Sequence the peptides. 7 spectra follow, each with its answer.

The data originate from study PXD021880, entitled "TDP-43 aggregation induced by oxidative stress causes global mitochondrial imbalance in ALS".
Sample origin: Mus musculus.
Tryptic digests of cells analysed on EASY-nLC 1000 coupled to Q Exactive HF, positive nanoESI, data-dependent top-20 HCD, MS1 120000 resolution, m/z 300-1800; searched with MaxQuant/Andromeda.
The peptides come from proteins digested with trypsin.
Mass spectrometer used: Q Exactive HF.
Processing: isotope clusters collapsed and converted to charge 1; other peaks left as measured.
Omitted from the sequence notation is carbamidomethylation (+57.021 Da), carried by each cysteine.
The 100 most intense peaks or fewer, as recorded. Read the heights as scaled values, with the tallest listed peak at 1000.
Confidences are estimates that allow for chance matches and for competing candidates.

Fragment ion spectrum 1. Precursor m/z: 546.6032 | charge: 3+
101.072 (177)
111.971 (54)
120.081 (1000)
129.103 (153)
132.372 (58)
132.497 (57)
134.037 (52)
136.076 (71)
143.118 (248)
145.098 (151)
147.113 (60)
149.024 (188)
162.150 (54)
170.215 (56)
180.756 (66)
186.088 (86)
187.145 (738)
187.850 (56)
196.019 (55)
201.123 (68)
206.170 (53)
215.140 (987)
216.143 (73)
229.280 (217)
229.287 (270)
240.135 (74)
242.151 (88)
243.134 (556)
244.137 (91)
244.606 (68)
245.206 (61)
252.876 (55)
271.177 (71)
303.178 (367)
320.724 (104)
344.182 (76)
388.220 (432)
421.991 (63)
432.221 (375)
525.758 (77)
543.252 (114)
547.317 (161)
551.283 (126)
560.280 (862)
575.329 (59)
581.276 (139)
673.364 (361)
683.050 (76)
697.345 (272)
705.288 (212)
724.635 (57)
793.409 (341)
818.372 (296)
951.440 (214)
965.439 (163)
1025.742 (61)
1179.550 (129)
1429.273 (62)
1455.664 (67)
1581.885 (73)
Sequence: TAEKCDLFIQEGAR
Confidence: 90%
Could also be: none found
Chemical formula: C69H112N20O24S; Order not fixed by the main ion series: T1-D6, G12-R14
What each peak is:
ion	m/z
Q immonium	101.072
F immonium	120.081
a2+	145.098
y3+	303.178
y4+	432.221
y5-NH3+	543.252
y5+	560.280
y6+	673.364
b6+	705.288
b7+	818.372
b8+	965.439

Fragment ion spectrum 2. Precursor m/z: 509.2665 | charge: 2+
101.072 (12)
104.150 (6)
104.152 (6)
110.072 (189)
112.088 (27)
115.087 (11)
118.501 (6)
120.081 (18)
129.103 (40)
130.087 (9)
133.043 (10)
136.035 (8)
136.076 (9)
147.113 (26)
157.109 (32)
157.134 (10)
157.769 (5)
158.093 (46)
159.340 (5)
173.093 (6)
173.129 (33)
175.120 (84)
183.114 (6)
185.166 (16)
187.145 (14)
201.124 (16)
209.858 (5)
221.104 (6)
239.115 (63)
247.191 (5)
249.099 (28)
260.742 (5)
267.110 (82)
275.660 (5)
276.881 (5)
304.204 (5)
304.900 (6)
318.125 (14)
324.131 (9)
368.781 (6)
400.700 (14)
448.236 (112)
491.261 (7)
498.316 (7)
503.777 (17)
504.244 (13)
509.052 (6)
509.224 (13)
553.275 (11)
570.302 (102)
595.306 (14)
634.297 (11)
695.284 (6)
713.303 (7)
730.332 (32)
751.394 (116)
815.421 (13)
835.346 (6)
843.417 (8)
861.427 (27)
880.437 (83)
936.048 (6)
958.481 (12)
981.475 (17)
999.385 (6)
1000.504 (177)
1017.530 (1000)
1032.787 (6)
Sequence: RNLADCLR
Confidence: 99%
Could also be: none found
Chemical formula: C40H72N16O13S; Order not fixed by the main ion series: N2-L3, A4-D5
What each peak is:
ion	m/z
R-NH3 immonium	112.088
C(cam) immonium	133.043
y1-H2O+	157.109
y1-NH3+	158.093
y1+	175.120
y3+	448.236
b5-NH3+	553.275
b5+	570.302
y5+	634.297
b6-NH3+	713.303
b6+	730.332
a7+	815.421
b7+	843.417
y7+	861.427
prec+	1017.530

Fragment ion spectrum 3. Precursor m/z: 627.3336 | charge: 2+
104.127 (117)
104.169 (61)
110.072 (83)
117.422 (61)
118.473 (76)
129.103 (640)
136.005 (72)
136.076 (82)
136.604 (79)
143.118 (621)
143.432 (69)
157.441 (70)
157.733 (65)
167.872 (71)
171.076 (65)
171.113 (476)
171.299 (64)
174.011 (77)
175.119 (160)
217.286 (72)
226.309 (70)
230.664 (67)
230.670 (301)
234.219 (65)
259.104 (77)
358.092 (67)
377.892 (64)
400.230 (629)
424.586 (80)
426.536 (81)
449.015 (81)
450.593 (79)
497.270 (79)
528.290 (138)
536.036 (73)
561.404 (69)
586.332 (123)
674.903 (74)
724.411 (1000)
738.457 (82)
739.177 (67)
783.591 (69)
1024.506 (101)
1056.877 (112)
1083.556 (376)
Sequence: AVSGNTPVQPQR
Confidence: 90%
Could also be: none found
Chemical formula: C52H88N18O18; Order not fixed by the main ion series: A1-V2, S3-T6, P7-V8, P10-Q11
What each peak is:
ion	m/z
a2+	143.118
b2+	171.113
y1+	175.119
internal SGN	259.104
y3+	400.230
y4+	528.290
y6+	724.411
y10+	1083.556

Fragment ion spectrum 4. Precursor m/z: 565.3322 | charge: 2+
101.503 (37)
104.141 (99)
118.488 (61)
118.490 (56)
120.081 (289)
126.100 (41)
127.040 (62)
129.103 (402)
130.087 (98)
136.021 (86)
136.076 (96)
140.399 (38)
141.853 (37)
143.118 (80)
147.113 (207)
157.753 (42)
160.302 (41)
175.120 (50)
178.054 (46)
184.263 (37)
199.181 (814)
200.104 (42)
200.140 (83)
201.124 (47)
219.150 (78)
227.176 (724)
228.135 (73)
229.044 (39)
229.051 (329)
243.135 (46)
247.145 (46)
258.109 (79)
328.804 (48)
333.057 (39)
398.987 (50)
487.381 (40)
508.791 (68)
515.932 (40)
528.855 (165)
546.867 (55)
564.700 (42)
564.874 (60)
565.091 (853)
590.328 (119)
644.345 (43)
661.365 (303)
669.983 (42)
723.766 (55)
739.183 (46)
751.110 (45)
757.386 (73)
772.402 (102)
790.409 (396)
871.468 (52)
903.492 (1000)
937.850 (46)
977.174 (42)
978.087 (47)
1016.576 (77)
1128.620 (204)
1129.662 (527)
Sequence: LLLEATRGEK
Confidence: 99%
Could also be: none found
Chemical formula: C49H88N14O16; Order not fixed by the main ion series: T6-E9
What each peak is:
ion	m/z
y1-H2O+	129.103
y1-NH3+	130.087
y1+	147.113
a2+	199.181
b2+	227.176
internal LE	243.135
y9++	508.791
y5+	590.328
y6-NH3+	644.345
y6+	661.365
y7-H2O+	772.402
y7+	790.409
y8+	903.492
y9+	1016.576
prec+	1129.662

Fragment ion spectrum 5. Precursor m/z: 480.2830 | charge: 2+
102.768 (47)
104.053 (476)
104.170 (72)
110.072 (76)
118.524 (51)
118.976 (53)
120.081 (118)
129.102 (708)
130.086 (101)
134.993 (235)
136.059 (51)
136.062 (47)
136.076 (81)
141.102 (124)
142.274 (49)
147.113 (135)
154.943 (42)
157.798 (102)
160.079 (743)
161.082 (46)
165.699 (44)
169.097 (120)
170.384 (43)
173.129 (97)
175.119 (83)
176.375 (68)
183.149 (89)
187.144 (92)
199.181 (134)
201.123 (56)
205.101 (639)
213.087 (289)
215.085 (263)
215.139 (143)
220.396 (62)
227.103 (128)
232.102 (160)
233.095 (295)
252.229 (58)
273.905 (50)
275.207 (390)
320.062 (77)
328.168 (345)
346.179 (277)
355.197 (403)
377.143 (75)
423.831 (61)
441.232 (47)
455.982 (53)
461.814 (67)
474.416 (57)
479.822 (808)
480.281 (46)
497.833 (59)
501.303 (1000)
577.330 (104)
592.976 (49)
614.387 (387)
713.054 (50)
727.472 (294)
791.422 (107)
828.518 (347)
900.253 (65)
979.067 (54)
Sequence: MTILPEKK
Confidence: 99%
Could also be: none found
Chemical formula: C43H78N10O12S; Order not fixed by the main ion series: P5-E6
What each peak is:
ion	m/z
M immonium	104.053
y1-H2O+	129.102
y1-NH3+	130.086
y1+	147.113
internal TI-CO	187.144
a2+	205.101
b2-H2O+	215.085
internal TI	215.139
internal PE	227.103
b2+	233.095
y2+	275.207
b3-H2O+	328.168
b3+	346.179
internal PEK	355.197
prec++	480.281
y4+	501.303
y5+	614.387
y6+	727.472
y7+	828.518

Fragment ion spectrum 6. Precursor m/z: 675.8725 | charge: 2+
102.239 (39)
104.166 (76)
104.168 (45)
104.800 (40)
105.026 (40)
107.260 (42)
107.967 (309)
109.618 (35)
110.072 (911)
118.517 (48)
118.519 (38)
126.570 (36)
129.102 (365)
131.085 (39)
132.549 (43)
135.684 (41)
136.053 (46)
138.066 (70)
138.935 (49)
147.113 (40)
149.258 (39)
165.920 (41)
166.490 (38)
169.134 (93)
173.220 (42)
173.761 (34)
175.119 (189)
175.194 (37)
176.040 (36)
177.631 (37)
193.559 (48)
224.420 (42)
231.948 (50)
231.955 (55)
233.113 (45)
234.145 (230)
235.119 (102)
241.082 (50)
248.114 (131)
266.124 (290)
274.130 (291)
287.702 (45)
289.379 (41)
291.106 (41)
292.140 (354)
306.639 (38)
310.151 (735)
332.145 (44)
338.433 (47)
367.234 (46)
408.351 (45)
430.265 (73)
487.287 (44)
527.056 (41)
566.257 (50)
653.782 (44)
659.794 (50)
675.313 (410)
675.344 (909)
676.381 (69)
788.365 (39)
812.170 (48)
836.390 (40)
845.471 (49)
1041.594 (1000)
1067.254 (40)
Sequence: ATHPVVASTGPVSK
Confidence: 90%
Could also be: none found
Chemical formula: C59H99N17O19; Order not fixed by the main ion series: A1-H3, P4-V5, V6-T9, P11-V12
What each peak is:
ion	m/z
H immonium	110.072
y1-H2O+	129.102
y1+	147.113
y2+	234.145
internal HP	235.119
b3-H2O+	292.140
b3+	310.151
internal PVVA	367.234
y4+	430.265
y5+	487.287
y9+	845.471
y11+	1041.594

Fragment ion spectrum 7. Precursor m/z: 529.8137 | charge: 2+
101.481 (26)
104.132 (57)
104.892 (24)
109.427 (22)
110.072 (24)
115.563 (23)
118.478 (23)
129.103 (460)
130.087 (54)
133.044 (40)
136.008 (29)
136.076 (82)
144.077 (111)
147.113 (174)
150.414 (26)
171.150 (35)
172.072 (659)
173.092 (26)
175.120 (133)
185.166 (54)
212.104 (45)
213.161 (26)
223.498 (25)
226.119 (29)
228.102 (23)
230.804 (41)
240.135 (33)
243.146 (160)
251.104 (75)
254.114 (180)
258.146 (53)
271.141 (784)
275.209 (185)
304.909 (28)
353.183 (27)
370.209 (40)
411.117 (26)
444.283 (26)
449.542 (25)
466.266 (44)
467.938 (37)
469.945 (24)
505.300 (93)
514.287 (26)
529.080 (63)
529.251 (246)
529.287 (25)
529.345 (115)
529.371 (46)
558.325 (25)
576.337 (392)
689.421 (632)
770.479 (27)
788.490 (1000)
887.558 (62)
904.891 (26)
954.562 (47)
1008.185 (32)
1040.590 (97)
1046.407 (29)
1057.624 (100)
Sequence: NGVLLGISSAK
Confidence: 90%
Could also be: none found
Chemical formula: C46H83N13O15; Order not fixed by the main ion series: N1-G2, L4-G6, I7-A10
What each peak is:
ion	m/z
y1-H2O+	129.103
y1-NH3+	130.087
a2+	144.077
y1+	147.113
b2+	172.072
internal VL-CO	185.166
internal VL	213.161
internal GIS-H2O	240.135
a3+	243.146
b3-NH3+	254.114
internal GIS	258.146
b3+	271.141
y9++	444.283
y5+	505.300
y8-H2O+	770.479
y8+	788.490
y9+	887.558